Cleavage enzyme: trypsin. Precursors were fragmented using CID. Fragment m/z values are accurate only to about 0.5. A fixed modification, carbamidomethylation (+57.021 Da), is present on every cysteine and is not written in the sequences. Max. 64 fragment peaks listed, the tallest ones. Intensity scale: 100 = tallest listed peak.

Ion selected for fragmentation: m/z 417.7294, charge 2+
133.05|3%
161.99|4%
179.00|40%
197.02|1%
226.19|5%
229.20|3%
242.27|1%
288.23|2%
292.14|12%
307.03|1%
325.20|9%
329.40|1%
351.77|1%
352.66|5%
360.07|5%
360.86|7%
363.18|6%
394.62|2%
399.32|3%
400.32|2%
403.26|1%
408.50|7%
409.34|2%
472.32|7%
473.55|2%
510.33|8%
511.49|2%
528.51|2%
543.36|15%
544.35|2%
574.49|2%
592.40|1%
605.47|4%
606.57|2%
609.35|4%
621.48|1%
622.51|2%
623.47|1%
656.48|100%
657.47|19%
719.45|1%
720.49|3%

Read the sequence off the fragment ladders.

Precursor (2+) at m/z 417.7294: neutral mass 833.444 Da.

Series: y; read from: C-terminus; start: water plus a proton (19.018):
y1 179.00: +159.98 = C(+57.02)
y2 292.14: +113.14 = L/I
y3 363.18: +71.04 = A
y4 510.33: +147.15 = F
y5 609.35: +99.02 = V
End of the y ladder to MH+: 225.10 = a mass that would fit K/Q + P

b ions read from the N-terminal end; the starting point is a proton (1.007):
b2 226.19: +225.18 = a mass that would fit K/Q + P
b3 325.20: +99.01 = V
b4 472.32: +147.12 = F
b5 543.36: +71.04 = A
b6 656.48: +113.12 = L/I
Subtract the last b ion from the whole peptide (MH+, less water): 159.96 = C(+57.02)

These singly charged ions give only part of the sequence: [gap 225.18]VFALC. Any L could be I.

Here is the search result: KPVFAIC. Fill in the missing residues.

225.18 = KP (calculated 225.148)
Its calculated mass is 833.447 Da, and the precursor gives 833.444.

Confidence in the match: confident, 98%
Peak assignments:
b6	656.48
y1	179.00
b6 13C	657.47
b5	543.36
y2	292.14
b3	325.20
y4	510.33
b4	472.32
y3	363.18
b2	226.19
y5	609.35
b5 13C	544.35
y4 13C	511.49